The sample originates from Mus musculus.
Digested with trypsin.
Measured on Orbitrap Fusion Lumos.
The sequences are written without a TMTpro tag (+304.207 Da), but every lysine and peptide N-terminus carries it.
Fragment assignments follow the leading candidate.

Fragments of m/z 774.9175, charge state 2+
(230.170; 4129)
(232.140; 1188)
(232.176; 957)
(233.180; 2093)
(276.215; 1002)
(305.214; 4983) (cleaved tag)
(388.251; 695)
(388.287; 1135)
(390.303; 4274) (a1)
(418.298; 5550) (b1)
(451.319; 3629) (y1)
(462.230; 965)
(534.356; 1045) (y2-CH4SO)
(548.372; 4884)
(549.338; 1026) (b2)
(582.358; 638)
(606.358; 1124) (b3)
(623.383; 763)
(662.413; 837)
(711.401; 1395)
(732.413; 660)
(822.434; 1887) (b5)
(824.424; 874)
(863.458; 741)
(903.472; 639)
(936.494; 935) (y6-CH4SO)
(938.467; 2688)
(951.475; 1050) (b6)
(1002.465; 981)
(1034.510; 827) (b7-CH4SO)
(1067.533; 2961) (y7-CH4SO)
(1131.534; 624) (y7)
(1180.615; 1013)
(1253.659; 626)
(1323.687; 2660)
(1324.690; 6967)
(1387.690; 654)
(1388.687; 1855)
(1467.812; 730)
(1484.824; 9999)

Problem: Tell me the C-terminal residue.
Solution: Lysine [K].

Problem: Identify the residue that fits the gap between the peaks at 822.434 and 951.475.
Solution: That is a gap of 129.041, so it matches glutamate (E) (residue mass 129.043).

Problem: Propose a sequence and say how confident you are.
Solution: IMGTDEM(ox)K (confidence 0.99)

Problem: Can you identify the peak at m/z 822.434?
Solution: m/z 822.434 represents b5, namely the first 5 residues (IMGTD), charge 1+.

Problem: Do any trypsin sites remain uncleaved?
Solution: No missed cleavages.

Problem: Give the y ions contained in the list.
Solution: y1 and y7.